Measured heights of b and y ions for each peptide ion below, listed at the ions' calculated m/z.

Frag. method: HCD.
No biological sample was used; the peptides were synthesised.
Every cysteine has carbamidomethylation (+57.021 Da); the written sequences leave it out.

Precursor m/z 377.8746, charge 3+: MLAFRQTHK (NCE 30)
pic 147.113 intensité 49 [y1]
pic 245.132 intensité 12 [b2]
pic 284.172 intensité 14 [y2]
pic 316.169 intensité 1 [b3]
pic 385.219 intensité 3 [y3]
pic 408.727 intensité 14 [y6 2+]
pic 444.246 intensité 100 [y7 2+]
pic 500.788 intensité 96 [y8 2+]
pic 513.278 intensité 2 [y4]
pic 669.379 intensité 9 [y5]
pic 816.448 intensité 13 [y6]
pic 887.485 intensité 7 [y7]

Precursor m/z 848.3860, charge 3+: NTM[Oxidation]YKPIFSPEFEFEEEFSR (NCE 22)
pic 175.119 intensité 7 [y1]
pic 216.098 intensité 9 [b2]
pic 262.151 intensité 13 [y2]
pic 363.133 intensité 11 [b3]
pic 409.219 intensité 12 [y3]
pic 472.211 intensité 5 [y7 2+]
pic 506.252 intensité 3 [b8 2+]
pic 526.197 intensité 8 [b4]
pic 536.733 intensité 4 [y8 2+]
pic 538.262 intensité 14 [y4]
pic 549.768 intensité 13 [b9 2+]
pic 610.267 intensité 7 [y9 2+]
pic 654.292 intensité 7 [b5]
pic 662.816 intensité 30 [b11 2+]
pic 667.305 intensité 24 [y5]
pic 723.315 intensité 100 [y11 2+]
pic 736.350 intensité 17 [b12 2+]
pic 766.831 intensité 24 [y12 2+]
pic 796.347 intensité 39 [y6]
pic 800.871 intensité 26 [b13 2+]
pic 864.428 intensité 12 [b7]
pic 874.405 intensité 7 [b14 2+]
pic 943.416 intensité 65 [y7]
pic 945.433 intensité 9 [y15 2+]
pic 1011.497 intensité 19 [b8]
pic 1072.458 intensité 30 [y8]
pic 1091.012 intensité 6 [y17 2+]
pic 1098.529 intensité 41 [b9]
pic 1164.530 intensité 8 [y18 2+]
pic 1185.020 intensité 4 [b19 2+]
pic 1219.527 intensité 25 [y9]
pic 1324.624 intensité 6 [b11]
pic 1348.569 intensité 5 [y10]
pic 1445.622 intensité 14 [y11]

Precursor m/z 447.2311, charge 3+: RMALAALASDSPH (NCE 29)
pic 156.077 intensité 55 [y1]
pic 253.130 intensité 36 [y2]
pic 272.157 intensité 3 [b5 2+]
pic 307.132 intensité 2 [y6 2+]
pic 307.676 intensité 6 [b6 2+]
pic 340.162 intensité 7 [y3]
pic 359.186 intensité 3 [b3]
pic 364.218 intensité 3 [b7 2+]
pic 455.188 intensité 10 [y4]
pic 472.270 intensité 11 [b4]
pic 542.221 intensité 40 [y5]
pic 543.307 intensité 36 [b5]
pic 613.258 intensité 40 [y6]
pic 614.344 intensité 100 [b6]
pic 726.342 intensité 5 [y7]
pic 727.428 intensité 22 [b7]
pic 797.379 intensité 3 [y8]
pic 798.465 intensité 2 [b8]

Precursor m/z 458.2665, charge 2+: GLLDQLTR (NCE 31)
pic 171.113 intensité 22 [b2]
pic 175.119 intensité 9 [y1]
pic 276.167 intensité 12 [y2]
pic 284.197 intensité 4 [b3]
pic 373.214 intensité 3 [y6 2+]
pic 389.251 intensité 15 [y3]
pic 399.224 intensité 1 [b4]
pic 517.309 intensité 52 [y4]
pic 632.336 intensité 100 [y5]
pic 745.420 intensité 82 [y6]

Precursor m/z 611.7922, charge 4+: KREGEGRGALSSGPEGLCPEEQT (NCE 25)
pic 120.066 intensité 27 [y1]
pic 248.124 intensité 11 [y2]
pic 461.576 intensité 8 [b14 3+]
pic 504.590 intensité 23 [b15 3+]
pic 523.597 intensité 57 [b16 3+]
pic 561.292 intensité 39 [b17 3+]
pic 603.262 intensité 41 [y5]
pic 614.636 intensité 35 [b18 3+]
pic 614.823 intensité 11 [b12 2+]
pic 643.334 intensité 88 [b13 2+]
pic 690.001 intensité 17 [b20 3+]
pic 733.015 intensité 14 [b21 3+]
pic 756.382 intensité 30 [b15 2+]
pic 763.293 intensité 17 [y6]
pic 775.701 intensité 9 [b22 3+]
pic 784.892 intensité 100 [b16 2+]
pic 841.434 intensité 88 [b17 2+]
pic 921.450 intensité 21 [b18 2+]

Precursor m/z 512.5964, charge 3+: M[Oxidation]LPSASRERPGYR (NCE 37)
pic 175.119 intensité 14 [y1]
pic 261.127 intensité 3 [b2]
pic 324.682 intensité 3 [y5 2+]
pic 358.180 intensité 3 [b3]
pic 389.204 intensité 2 [y6 2+]
pic 467.254 intensité 1 [y7 2+]
pic 492.257 intensité 15 [y4]
pic 522.766 intensité 1 [b9 2+]
pic 546.289 intensité 1 [y9 2+]
pic 589.805 intensité 8 [y10 2+]
pic 599.803 intensité 4 [b11 2+]
pic 638.331 intensité 100 [y11 2+]
pic 648.358 intensité 4 [y5]
pic 694.873 intensité 4 [y12 2+]

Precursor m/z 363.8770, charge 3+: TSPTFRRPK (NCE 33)
pic 147.113 intensité 3 [y1]
pic 189.087 intensité 15 [b2]
pic 244.166 intensité 7 [y2]
pic 352.222 intensité 5 [y5 2+]
pic 400.267 intensité 5 [y3]
pic 402.746 intensité 22 [y6 2+]
pic 451.272 intensité 100 [y7 2+]
pic 494.788 intensité 39 [y8 2+]
pic 804.484 intensité 1 [y6]

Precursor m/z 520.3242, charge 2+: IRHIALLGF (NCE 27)
pic 166.086 intensité 60 [y1]
pic 223.108 intensité 49 [y2]
pic 260.671 intensité 5 [b4 2+]
pic 270.192 intensité 4 [b2]
pic 296.190 intensité 29 [b5 2+]
pic 336.192 intensité 22 [y3]
pic 352.732 intensité 64 [b6 2+]
pic 407.251 intensité 6 [b3]
pic 409.274 intensité 47 [b7 2+]
pic 437.785 intensité 30 [b8 2+]
pic 449.276 intensité 5 [y4]
pic 520.335 intensité 96 [b4]
pic 591.373 intensité 42 [b5]
pic 704.457 intensité 100 [b6]
pic 770.456 intensité 2 [y7]
pic 817.541 intensité 50 [b7]
pic 874.562 intensité 22 [b8]

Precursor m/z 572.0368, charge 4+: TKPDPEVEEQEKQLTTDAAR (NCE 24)
pic 175.119 intensité 16 [y1]
pic 230.150 intensité 55 [b2]
pic 246.156 intensité 9 [y2]
pic 267.138 intensité 21 [y5 2+]
pic 317.193 intensité 20 [y3]
pic 334.666 intensité 15 [b6 2+]
pic 432.220 intensité 33 [y4]
pic 448.722 intensité 10 [b8 2+]
pic 533.268 intensité 100 [y5]
pic 551.277 intensité 22 [b14 3+]
pic 566.801 intensité 12 [y10 2+]
pic 584.960 intensité 13 [b15 3+]
pic 615.306 intensité 15 [y16 3+]
pic 630.831 intensité 24 [y11 2+]
pic 634.315 intensité 62 [y6]
pic 668.325 intensité 49 [b6]
pic 680.664 intensité 21 [b18 3+]
pic 685.999 intensité 16 [y18 3+]
pic 695.352 intensité 55 [y12 2+]
pic 759.873 intensité 50 [y13 2+]
pic 767.393 intensité 16 [b7]
pic 769.870 intensité 70 [b13 2+]
pic 809.408 intensité 36 [y14 2+]
pic 826.412 intensité 31 [b14 2+]
pic 896.436 intensité 10 [b8]
pic 922.455 intensité 13 [y16 2+]
pic 927.460 intensité 9 [b16 2+]

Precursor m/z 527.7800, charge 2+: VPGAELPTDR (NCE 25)
pic 175.119 intensité 2 [y1]
pic 197.128 intensité 5 [b2]
pic 254.150 intensité 1 [b3]
pic 325.187 intensité 2 [b4]
pic 391.194 intensité 1 [y3]
pic 429.719 intensité 1 [y8 2+]
pic 454.230 intensité 2 [b5]
pic 478.246 intensité 100 [y9 2+]
pic 488.246 intensité 10 [y4]
pic 567.314 intensité 2 [b6]
pic 601.330 intensité 6 [y5]
pic 730.373 intensité 5 [y6]
pic 801.410 intensité 2 [y7]
pic 858.432 intensité 16 [y8]
pic 880.441 intensité 1 [b9]
pic 955.484 intensité 4 [y9]

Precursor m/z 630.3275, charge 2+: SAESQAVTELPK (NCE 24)
pic 147.113 intensité 6 [y1]
pic 159.076 intensité 64 [b2]
pic 244.166 intensité 75 [y2]
pic 288.119 intensité 53 [b3]
pic 357.250 intensité 28 [y3]
pic 375.151 intensité 19 [b4]
pic 443.256 intensité 4 [y8 2+]
pic 486.292 intensité 16 [y4]
pic 486.772 intensité 4 [y9 2+]
pic 503.210 intensité 12 [b5]
pic 551.293 intensité 19 [y10 2+]
pic 574.247 intensité 22 [b6]
pic 587.340 intensité 88 [y5]
pic 673.315 intensité 13 [b7]
pic 686.408 intensité 73 [y6]
pic 757.445 intensité 100 [y7]
pic 774.363 intensité 3 [b8]
pic 885.504 intensité 34 [y8]
pic 903.405 intensité 5 [b9]
pic 972.536 intensité 87 [y9]
pic 1016.490 intensité 18 [b10]
pic 1101.579 intensité 31 [y10]

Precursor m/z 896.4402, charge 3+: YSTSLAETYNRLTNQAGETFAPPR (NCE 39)
pic 175.119 intensité 67 [y1]
pic 251.103 intensité 50 [b2]
pic 272.172 intensité 25 [y2]
pic 352.150 intensité 9 [b3]
pic 369.224 intensité 100 [y3]
pic 440.262 intensité 39 [y4]
pic 587.330 intensité 23 [y5]
pic 688.378 intensité 55 [y6]
pic 836.432 intensité 20 [y15 2+]
pic 853.394 intensité 8 [b8]
pic 874.442 intensité 50 [y8]
pic 917.963 intensité 17 [y16 2+]
pic 945.479 intensité 45 [y9]
pic 968.487 intensité 49 [y17 2+]
pic 1033.009 intensité 37 [y18 2+]
pic 1068.527 intensité 67 [y19 2+]
pic 1073.537 intensité 18 [y10]
pic 1125.069 intensité 13 [y20 2+]
pic 1168.585 intensité 19 [y21 2+]
pic 1187.580 intensité 25 [y11]
pic 1219.109 intensité 10 [y22 2+]
pic 1288.628 intensité 23 [y12]
pic 1401.712 intensité 19 [y13]

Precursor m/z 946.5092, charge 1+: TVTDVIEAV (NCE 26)
pic 118.086 intensité 1 [y1]
pic 189.123 intensité 3 [y2]
pic 201.123 intensité 16 [b2]
pic 302.171 intensité 6 [b3]
pic 318.166 intensité 4 [y3]
pic 417.198 intensité 66 [b4]
pic 431.250 intensité 11 [y4]
pic 516.266 intensité 100 [b5]
pic 629.350 intensité 44 [b6]
pic 746.393 intensité 2 [y7]
pic 758.393 intensité 35 [b7]
pic 829.430 intensité 28 [b8]

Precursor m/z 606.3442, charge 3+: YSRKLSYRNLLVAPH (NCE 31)
pic 156.077 intensité 32 [y1]
pic 253.130 intensité 36 [y2]
pic 324.167 intensité 5 [y3]
pic 407.204 intensité 2 [b3]
pic 423.235 intensité 1 [y4]
pic 527.793 intensité 2 [b8 2+]
pic 536.319 intensité 1 [y5]
pic 584.815 intensité 1 [b9 2+]
pic 585.325 intensité 2 [y10 2+]
pic 641.357 intensité 3 [b10 2+]
pic 641.867 intensité 2 [y11 2+]
pic 697.899 intensité 15 [b11 2+]
pic 705.914 intensité 1 [y12 2+]
pic 747.433 intensité 32 [b12 2+]
pic 782.952 intensité 100 [b13 2+]
pic 783.965 intensité 24 [y13 2+]
pic 831.478 intensité 6 [b14 2+]